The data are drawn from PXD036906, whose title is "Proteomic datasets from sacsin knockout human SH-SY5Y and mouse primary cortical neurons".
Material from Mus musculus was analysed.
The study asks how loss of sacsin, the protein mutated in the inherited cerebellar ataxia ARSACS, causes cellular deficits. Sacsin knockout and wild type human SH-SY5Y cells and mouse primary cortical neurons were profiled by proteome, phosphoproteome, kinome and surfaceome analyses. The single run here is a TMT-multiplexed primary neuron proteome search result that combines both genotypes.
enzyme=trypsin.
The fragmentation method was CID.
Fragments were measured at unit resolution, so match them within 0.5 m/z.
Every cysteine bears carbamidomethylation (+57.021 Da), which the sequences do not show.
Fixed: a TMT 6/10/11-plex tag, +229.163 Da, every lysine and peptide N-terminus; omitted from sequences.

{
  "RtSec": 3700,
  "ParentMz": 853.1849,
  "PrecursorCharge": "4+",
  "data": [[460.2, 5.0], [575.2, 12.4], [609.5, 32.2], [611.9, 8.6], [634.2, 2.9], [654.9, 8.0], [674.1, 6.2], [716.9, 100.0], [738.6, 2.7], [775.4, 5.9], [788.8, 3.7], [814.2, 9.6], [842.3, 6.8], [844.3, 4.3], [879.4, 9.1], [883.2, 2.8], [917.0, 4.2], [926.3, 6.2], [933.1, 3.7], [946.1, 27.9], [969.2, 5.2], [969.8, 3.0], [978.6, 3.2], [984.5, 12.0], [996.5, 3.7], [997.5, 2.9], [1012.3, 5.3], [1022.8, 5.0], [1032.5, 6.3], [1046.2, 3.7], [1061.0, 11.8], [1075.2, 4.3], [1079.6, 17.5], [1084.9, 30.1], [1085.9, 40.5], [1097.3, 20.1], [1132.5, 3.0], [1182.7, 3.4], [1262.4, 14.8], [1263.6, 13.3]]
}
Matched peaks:
* 460.2 = b2
* 575.2 = b3
* 609.5 = y6²⁺
* 634.2 = y3
* 674.1 = y7²⁺
* 716.9 = y12³⁺
* 738.6 = y8²⁺
* 775.4 = b5
* 879.4 = y17³⁺
* 917.0 = y9²⁺
* 946.1 = y19³⁺
* 984.5 = y20³⁺
* 1032.5 = b15²⁺
* 1046.2 = y11²⁺
* 1097.3 = b16²⁺
* 1182.7 = y14²⁺
* 1262.4 = b10
Candidates, best first:
* DDDAETGLTDGEEKEEPKEEEK - near certain, 99%
Elemental formula: C132[13C]16H237N29[15N]4O57
Calculated mass: 3408.7079 Da
Cleavages seen: 11 of 21
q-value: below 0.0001
Protein: Synaptotagmin-1 (Syt1, P46096)
Location: 120-141
Taxon: Mus musculus
Order not fixed by the main ion series: D1-D2, A4-E5, T6-L8, T9-D10, P17-E19, E20-K22